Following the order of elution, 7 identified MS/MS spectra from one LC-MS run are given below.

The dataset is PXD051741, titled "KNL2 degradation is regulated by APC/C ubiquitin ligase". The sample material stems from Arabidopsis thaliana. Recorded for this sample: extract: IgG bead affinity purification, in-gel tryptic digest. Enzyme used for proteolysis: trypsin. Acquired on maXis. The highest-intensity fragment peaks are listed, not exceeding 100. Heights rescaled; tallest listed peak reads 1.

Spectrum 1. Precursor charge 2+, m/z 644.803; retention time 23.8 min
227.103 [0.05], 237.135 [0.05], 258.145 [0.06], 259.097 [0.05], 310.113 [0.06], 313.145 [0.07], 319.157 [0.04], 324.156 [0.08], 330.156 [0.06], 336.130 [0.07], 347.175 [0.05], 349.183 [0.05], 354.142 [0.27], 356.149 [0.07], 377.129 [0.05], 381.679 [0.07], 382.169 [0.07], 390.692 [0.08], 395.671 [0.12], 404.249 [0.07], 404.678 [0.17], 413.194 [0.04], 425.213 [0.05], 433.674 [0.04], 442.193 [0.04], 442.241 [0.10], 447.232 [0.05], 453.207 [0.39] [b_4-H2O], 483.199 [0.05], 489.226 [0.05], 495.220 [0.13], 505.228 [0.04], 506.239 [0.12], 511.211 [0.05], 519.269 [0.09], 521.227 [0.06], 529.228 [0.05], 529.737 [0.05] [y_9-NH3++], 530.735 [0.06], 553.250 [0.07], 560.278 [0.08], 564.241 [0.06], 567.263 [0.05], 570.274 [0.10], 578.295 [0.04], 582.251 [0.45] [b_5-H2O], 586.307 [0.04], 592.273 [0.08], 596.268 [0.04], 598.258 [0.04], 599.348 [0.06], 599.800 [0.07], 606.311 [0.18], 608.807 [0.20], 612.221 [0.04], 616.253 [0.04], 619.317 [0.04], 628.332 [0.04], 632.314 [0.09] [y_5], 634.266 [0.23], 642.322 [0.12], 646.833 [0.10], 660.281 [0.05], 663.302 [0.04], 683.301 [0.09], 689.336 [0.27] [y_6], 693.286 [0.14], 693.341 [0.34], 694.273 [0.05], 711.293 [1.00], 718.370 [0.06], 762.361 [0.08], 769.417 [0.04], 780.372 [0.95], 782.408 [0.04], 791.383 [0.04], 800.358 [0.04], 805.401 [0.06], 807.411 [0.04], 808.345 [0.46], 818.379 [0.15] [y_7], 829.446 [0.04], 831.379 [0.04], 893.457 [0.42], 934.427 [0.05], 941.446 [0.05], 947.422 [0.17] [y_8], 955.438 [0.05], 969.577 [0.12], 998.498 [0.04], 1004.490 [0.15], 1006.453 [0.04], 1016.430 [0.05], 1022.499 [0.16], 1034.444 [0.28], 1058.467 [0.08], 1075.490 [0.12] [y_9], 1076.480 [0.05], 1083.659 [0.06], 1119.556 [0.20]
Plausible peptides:
* NVQEEGPSC(cam)LR: 99%

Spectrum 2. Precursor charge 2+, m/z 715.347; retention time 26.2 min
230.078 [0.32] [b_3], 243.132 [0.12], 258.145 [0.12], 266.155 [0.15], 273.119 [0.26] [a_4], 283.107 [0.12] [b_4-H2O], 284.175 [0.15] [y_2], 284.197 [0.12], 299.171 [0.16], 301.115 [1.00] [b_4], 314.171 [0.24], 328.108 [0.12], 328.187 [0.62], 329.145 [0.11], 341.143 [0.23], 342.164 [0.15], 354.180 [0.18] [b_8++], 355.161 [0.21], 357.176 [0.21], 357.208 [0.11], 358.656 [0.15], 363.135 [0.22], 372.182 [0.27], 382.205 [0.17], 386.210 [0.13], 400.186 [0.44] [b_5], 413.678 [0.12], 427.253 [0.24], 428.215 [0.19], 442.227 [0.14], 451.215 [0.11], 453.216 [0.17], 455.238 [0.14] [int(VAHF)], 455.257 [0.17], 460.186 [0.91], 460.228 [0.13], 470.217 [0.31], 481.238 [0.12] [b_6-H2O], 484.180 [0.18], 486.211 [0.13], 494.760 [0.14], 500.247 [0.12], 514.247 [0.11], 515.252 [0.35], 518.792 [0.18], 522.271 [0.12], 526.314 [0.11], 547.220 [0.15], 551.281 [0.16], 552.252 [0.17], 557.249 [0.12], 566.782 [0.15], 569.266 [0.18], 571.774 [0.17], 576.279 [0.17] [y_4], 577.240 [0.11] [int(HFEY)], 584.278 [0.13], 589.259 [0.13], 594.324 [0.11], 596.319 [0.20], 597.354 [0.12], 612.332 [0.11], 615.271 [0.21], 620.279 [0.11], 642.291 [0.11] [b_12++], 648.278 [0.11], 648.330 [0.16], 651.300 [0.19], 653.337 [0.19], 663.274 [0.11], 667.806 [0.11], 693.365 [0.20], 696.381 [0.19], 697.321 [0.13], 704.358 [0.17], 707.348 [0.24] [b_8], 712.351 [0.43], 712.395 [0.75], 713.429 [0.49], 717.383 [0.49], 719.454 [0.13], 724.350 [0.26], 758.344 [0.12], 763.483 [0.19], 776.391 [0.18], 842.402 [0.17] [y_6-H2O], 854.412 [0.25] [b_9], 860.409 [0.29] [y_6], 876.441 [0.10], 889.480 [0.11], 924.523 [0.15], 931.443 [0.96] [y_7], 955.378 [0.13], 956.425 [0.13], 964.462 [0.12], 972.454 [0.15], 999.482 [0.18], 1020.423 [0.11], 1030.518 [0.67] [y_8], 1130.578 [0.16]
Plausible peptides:
* GGDAVVAHFEYHK: 99%

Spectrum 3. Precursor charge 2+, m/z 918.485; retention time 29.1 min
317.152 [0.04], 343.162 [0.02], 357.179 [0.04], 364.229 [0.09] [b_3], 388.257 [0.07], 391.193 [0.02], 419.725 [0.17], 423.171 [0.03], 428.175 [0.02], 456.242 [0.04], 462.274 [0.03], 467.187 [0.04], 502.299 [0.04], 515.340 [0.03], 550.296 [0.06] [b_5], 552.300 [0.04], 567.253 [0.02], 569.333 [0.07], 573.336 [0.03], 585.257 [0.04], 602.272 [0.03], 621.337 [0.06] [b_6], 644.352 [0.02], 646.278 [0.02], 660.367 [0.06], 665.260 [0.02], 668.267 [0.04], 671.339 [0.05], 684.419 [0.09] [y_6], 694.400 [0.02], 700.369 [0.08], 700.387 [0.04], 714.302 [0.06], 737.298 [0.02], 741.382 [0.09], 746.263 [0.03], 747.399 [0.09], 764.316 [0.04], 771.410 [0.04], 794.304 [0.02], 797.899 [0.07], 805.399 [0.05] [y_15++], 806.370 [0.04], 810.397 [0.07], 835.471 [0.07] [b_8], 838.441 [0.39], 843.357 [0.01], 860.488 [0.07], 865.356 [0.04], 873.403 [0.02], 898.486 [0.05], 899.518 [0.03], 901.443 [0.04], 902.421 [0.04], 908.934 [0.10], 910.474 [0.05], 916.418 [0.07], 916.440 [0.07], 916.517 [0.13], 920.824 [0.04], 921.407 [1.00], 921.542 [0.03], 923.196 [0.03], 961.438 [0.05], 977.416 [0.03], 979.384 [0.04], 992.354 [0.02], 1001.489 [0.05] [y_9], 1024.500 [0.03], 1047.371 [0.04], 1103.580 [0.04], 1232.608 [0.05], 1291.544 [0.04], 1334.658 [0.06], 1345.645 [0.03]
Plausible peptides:
* ILHADATLDSDGNPIRK: 90%
Likely interfering peptide: MYQGAGGEAGGPGASGM(ox)DDDAPPASGGAGPK, charge 3, m/z 917.05; its peaks: 423.171 (b_3) | 838.441 (y_10) | 865.356 (b_9) | 1024.500 (y_12) | 1291.544 (b_15)

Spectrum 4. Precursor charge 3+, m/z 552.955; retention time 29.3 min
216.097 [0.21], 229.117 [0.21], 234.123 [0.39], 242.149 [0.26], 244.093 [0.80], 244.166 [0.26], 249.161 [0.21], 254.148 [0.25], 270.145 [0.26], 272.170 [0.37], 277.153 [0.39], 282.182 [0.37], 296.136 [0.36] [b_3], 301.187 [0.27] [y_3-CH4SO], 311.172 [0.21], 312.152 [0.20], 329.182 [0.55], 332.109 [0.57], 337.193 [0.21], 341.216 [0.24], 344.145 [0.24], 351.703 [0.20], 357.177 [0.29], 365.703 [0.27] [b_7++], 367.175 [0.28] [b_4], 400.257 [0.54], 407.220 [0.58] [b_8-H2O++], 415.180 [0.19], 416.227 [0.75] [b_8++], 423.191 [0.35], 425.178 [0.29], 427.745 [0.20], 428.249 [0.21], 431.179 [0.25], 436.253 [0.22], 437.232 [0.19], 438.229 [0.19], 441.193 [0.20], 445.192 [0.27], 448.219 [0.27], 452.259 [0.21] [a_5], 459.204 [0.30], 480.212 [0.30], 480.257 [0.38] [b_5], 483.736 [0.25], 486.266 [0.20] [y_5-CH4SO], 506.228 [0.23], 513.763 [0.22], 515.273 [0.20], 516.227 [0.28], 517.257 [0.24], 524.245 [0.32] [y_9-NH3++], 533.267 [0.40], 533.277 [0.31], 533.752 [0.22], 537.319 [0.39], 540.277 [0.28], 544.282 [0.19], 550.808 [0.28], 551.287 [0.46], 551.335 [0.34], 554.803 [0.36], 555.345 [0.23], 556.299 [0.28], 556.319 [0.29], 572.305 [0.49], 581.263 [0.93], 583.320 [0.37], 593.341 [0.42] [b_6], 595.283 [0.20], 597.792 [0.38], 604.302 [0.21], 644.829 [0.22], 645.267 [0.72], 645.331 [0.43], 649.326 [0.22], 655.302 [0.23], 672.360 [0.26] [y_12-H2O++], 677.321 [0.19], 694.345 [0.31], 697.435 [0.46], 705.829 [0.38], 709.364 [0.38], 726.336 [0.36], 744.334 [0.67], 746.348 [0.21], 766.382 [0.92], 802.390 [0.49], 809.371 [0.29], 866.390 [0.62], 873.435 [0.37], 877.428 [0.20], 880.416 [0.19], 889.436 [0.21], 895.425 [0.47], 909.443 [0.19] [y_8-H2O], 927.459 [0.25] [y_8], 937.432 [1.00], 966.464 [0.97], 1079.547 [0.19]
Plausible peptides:
* TGHALLHTLYGQAM(ox)K: 90%

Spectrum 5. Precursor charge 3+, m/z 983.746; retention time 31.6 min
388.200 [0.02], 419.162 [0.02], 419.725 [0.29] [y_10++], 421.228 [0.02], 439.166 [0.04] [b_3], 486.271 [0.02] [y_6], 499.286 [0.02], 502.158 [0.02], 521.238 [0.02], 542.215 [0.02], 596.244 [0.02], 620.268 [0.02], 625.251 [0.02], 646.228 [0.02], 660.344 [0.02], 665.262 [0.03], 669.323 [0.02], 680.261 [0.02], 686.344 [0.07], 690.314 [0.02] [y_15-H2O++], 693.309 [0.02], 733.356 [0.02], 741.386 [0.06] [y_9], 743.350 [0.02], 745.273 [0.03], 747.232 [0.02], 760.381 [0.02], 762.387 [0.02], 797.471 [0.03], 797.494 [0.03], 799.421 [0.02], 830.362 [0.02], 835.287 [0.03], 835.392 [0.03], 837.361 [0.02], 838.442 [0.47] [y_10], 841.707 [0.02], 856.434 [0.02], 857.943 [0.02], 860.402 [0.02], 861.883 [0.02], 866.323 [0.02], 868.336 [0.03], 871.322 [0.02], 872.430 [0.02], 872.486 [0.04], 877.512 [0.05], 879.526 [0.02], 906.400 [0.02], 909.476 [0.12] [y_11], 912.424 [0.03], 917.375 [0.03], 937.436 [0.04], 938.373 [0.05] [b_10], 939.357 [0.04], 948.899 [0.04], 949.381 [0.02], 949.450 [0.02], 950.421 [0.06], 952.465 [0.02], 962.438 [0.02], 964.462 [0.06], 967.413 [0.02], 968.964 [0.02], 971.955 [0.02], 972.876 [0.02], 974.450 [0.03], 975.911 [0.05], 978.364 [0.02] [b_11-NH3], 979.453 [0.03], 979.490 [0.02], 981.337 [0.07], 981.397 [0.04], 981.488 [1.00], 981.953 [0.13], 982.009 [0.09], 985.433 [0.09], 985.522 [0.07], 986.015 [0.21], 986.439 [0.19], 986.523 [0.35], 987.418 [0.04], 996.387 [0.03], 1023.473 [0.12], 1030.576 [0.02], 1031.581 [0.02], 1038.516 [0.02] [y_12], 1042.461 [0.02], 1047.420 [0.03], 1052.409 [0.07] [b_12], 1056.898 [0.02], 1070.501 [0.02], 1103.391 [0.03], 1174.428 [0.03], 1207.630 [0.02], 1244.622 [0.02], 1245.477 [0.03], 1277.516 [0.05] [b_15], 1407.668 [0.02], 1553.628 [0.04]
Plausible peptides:
* M(ox)YQGGAGGEAGGPGASGMDEDEAPPASGGAGPK: 90%

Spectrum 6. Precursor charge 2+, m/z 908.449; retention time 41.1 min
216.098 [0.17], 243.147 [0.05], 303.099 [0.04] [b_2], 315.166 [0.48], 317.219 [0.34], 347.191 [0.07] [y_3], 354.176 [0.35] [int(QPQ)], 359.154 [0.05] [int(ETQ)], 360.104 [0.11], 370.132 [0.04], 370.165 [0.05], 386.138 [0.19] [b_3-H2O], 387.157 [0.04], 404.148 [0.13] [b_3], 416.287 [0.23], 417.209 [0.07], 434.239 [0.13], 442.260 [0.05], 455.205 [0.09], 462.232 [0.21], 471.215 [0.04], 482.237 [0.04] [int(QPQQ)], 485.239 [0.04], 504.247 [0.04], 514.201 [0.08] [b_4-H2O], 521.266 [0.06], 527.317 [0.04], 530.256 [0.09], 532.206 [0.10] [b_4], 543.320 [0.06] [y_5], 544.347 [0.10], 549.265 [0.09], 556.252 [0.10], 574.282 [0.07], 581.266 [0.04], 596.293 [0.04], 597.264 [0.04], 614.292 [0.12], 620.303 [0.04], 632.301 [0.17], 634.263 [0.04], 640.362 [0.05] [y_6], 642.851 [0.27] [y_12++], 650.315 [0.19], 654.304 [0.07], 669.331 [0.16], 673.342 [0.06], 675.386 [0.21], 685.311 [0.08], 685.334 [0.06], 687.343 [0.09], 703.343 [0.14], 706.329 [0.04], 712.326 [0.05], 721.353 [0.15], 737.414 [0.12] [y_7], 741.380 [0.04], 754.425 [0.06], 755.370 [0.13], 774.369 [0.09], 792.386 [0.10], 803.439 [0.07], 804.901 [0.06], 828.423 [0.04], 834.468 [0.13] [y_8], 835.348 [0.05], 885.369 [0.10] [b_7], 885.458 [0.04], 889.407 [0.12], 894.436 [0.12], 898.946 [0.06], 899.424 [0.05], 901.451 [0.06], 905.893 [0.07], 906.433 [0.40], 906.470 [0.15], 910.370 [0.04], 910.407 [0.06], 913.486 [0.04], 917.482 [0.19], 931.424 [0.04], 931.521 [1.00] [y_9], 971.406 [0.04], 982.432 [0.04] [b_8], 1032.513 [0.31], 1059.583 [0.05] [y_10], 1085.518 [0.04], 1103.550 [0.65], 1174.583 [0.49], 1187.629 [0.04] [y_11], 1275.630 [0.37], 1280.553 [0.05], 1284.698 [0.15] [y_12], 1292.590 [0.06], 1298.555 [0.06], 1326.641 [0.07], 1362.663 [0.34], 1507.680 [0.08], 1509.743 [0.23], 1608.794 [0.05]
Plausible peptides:
* (ac)-METQPQQPPPPPVAEK: 99%

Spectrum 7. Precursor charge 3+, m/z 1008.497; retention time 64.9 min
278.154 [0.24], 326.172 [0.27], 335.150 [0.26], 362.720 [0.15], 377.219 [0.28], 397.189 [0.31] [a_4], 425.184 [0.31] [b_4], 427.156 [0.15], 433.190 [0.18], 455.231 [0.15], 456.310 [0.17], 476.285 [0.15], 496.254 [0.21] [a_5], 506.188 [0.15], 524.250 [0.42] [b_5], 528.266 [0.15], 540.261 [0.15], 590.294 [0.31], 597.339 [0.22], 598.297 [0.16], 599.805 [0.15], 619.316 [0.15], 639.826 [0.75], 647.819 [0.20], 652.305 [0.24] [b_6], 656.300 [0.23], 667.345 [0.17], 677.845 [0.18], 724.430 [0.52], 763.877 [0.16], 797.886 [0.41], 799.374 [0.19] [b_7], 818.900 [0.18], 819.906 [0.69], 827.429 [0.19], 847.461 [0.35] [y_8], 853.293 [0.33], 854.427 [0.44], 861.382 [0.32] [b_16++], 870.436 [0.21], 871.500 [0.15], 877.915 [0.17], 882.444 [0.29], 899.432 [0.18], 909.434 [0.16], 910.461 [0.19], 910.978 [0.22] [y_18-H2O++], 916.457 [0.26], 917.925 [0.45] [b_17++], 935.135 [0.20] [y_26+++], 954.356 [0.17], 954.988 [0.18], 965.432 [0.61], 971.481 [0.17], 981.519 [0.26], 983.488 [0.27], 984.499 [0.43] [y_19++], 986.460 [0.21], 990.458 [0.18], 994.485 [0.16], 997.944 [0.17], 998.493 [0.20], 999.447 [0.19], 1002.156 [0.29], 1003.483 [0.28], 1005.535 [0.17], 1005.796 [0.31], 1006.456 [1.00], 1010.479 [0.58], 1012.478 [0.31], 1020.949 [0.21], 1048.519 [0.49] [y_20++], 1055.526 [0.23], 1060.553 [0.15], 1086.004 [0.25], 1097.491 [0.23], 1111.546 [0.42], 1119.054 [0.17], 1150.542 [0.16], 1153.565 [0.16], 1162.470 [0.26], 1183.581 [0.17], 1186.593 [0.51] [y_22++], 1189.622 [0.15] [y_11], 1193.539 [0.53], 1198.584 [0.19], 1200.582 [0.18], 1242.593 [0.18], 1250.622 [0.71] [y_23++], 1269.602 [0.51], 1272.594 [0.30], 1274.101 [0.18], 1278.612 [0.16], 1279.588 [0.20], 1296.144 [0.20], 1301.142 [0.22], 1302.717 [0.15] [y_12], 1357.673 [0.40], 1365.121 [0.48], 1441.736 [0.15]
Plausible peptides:
* GYGFVQFEQEDAAHAAIQTLNSTIVADK: 90%